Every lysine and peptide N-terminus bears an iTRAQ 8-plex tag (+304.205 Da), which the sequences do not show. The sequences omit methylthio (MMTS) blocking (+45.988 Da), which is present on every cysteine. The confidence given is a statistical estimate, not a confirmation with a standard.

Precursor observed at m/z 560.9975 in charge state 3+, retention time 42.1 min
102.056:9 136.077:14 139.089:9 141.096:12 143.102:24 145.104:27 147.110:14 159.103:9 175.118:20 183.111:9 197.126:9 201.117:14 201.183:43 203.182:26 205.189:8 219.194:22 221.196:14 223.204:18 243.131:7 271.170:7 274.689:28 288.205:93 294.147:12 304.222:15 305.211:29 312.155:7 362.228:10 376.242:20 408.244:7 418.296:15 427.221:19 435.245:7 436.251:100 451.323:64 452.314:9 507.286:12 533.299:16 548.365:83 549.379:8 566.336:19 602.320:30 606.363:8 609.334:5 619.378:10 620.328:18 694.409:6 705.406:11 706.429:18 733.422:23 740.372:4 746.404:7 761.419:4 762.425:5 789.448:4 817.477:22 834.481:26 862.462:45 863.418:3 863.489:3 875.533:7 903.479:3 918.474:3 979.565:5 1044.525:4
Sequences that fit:
1) MPSLEISAPK, 99%
Molecular formula: C61[13C]14H129N17[15N]2O21S
Explained intensity: 41%
Backbone bonds with an ion: 8 of 9
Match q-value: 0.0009
From protein: Neuroblast differentiation-associated protein AHNAK (AHNAK, Q09666)
Protein's organism: Homo sapiens
Measured neutral mass: 1679.971 Da
Matched peaks:
102.056 → E immonium
274.689 → y2(2+)
305.211 → whole tag
436.251 → b1
451.323 → y1
533.299 → b2
548.365 → y2
566.336 → y8-NH3(2+)
602.320 → b3-H2O
620.328 → b3
706.429 → y4
733.422 → b4
862.462 → b5

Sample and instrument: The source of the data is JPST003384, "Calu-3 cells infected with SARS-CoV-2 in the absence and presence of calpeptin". Sample species: Homo sapiens. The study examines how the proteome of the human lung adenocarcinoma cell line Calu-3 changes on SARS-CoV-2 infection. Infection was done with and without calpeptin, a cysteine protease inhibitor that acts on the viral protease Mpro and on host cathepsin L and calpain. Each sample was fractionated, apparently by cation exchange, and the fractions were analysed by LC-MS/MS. Sample conditions: strain: Calu-3; material: cells. The proteins were cleaved with trypsin. The data come from TripleTOF 5600.